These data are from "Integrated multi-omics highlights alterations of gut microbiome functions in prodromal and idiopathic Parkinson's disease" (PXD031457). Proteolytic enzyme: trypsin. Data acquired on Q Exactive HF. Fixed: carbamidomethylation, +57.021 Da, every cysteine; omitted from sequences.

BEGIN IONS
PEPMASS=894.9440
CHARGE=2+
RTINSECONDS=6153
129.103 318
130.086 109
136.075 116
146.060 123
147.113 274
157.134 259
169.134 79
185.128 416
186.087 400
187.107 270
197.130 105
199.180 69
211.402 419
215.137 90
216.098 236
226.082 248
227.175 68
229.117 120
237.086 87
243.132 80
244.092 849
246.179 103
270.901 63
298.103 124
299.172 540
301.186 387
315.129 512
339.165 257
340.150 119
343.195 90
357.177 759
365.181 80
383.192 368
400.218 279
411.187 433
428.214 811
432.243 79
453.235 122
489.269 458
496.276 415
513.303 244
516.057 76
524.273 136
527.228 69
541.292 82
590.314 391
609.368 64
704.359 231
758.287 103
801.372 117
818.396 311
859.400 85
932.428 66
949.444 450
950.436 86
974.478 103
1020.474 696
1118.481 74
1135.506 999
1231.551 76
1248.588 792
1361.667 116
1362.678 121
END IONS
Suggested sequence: LANELLDAMNNTGAS(fo)VK (prob. 85%)
Formula: C74H125N21O28S; Error: +0.6 ppm; Explained intensity: 79%; Bond coverage: 14 of 16; Measured neutral mass: 1787.873 Da
Marked peaks: {"y1-H2O": 129.103, "y1-NH3": 130.086, "y1": 147.113, "a2": 157.134, "b2": 185.128, "internal-AN": 186.087, "internal-LL-CO": 199.180, "internal-EL-CO": 215.137, "internal-NT": 216.098, "internal-NE-H2O": 226.082, "internal-LL": 227.175, "internal-LD": 229.117, "internal-EL": 243.132, "internal-NE": 244.092, "y2": 246.179, "b3": 299.172, "internal-ANE": 315.129, "internal-NEL-H2O": 339.165, "y3-H2O": 343.195, "internal-NEL": 357.177, "a4": 400.218, "b4-NH3": 411.187, "b4": 428.214, "y4": 432.243, "y5": 489.269, "a5": 513.303, "b5-NH3": 524.273, "b5": 541.292, "y6": 590.314, "y7": 704.359, "y8-NH3": 801.372, "y8": 818.396, "y9-NH3": 932.428, "y9": 949.444, "y10": 1020.474, "y11-NH3": 1118.481, "y11": 1135.506, "y12-NH3": 1231.551, "y12": 1248.588, "y13": 1361.667, "y13+i": 1362.678}